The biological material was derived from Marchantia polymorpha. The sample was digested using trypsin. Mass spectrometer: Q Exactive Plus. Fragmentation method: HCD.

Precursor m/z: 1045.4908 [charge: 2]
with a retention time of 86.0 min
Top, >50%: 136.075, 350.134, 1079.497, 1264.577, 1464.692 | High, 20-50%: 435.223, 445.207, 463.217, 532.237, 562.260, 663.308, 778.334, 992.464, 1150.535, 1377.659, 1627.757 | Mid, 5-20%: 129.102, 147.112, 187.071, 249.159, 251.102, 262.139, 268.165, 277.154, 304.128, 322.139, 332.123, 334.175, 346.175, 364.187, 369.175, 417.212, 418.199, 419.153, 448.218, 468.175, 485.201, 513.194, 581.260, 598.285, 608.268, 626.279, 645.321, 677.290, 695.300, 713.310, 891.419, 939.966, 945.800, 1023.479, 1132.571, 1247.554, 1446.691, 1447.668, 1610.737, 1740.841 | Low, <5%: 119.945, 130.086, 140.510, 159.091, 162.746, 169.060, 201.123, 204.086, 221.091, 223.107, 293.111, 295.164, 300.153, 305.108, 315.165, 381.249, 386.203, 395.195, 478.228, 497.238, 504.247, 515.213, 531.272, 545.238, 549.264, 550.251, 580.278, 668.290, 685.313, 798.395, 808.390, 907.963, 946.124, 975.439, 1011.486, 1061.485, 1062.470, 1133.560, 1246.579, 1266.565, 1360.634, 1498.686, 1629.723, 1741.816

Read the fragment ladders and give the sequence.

For the precursor at m/z 1045.4908 in charge state 2+, the neutral mass is 2088.967 Da.

From the C-terminus, the y series, with water plus one proton (19.018) as its origin:
y1 147.112: +128.094 = K
y2 262.139: +115.027 = D
y3 448.218: +186.079 = W
y4 562.260: +114.042 = N
y5 663.308: +101.048 = T
y6 778.334: +115.026 = D
y7 891.419: +113.085 = L/I
y8 992.464: +101.045 = T
y9 1079.497: +87.033 = S
y10 1150.535: +71.038 = A
y11 1264.577: +114.042 = N
y12 1377.659: +113.082 = L/I
y13 1464.692: +87.033 = S
y14 1627.757: +163.065 = Y
y15 1740.841: +113.084 = L/I
From the last y ion up to MH+: 349.13 = possibly W + Y (order not shown)

b ladder (N-terminus first), start = proton (1.007):
b(n) 187.071: +186.064 = possibly W, or A + D, or E + G (order not shown)
b(n) 350.134: +163.063 = Y
b(n) 463.217: +113.083 = L/I
b(n) 626.279: +163.062 = Y
b(n) 713.310: +87.031 = S

Sequence with mass gaps: <186.064>YLYSLNASTLDTNWDK. L = Leu or Ile.

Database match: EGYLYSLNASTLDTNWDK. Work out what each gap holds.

EG weighs 186.064, for the gap of 186.064.
Total: 2088.964 Da calculated, 2088.967 Da from the precursor.

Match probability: 99%
Identified fragments: y1-H2O 129.102, y1-NH3 130.086, immonium Y 136.075, y1 147.112, immonium W 159.091, b2-H2O 169.060, b2 187.071, int(SL) 201.123, int(GY) 221.091, int(YS-CO) 223.107, int(YL-CO) 249.159, int(YS) 251.102, y2 262.139, int(YL) 277.154, int(SLN) 315.165, a3 322.139, b3-H2O 332.123, int(GYL) 334.175, int(LYS-H2O) 346.175, b3 350.134, int(LYS) 364.187, int(SLNA) 386.203, a4 435.223, b4-H2O 445.207, y3 448.218, b4 463.217, int(YSLN) 478.228, int(GYLY) 497.238, y4-NH3 545.238, y4 562.260, a5 598.285, b5-H2O 608.268, b5 626.279, y5 663.308, a6 685.313, b6-H2O 695.300, b6 713.310, y6 778.334, b7-H2O 808.390, y7 891.419, y8-NH3 975.439, y8 992.464, y9-H2O 1061.485, y9-NH3 1062.470, y9 1079.497, y10 1150.535, y11-NH3 1247.554, y11 1264.577, y12-NH3 1360.634, y12 1377.659, y13-H2O 1446.691, y13-NH3 1447.668, y13 1464.692, y14-NH3 1610.737, y14 1627.757, y15 1740.841